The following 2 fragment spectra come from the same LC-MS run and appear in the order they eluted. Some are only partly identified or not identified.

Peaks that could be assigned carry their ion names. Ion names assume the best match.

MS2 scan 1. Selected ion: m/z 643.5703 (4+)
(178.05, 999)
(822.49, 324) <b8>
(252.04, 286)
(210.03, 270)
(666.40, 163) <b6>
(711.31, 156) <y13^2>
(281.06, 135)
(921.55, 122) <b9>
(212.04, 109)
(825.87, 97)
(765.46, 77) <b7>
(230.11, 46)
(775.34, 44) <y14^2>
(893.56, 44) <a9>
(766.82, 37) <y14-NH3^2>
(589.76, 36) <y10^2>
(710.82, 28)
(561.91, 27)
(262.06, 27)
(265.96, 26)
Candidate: VIRPAEVGVTQGGEN(deam)QEEKKESDA
Confidence in the match: 65%
Could also be: VIRPAEVGVTQGGENQ(deam)EEKKESDA (prob. 10%)
The peaks do not settle the modification site.

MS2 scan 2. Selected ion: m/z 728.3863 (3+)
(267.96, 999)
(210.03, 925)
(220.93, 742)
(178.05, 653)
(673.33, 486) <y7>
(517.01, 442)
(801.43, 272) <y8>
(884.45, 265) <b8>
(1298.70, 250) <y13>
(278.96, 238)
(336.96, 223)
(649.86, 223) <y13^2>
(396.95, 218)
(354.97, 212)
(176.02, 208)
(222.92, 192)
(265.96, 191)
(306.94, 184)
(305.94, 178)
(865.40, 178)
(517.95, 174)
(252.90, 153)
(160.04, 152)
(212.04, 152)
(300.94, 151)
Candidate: KLAEDNNVPLSSIKGTGPEGR selected as M+1
Confidence in the match: 60%
Could also be: none

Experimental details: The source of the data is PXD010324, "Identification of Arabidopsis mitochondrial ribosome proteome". The analysed material came from Arabidopsis thaliana. Mitochondrial immunoprecipitates or sucrose gradient fractions were precipitated with ammonium acetate in methanol and digested with trypsin. They were analysed by nanoLC-ESI-MS/MS on an EASY-nLC 1000 coupled to a Q Exactive Plus with a 160-min gradient. The sample: material: purified mitochondria from flowers; dose: 100 mM KCl. The protease used was trypsin.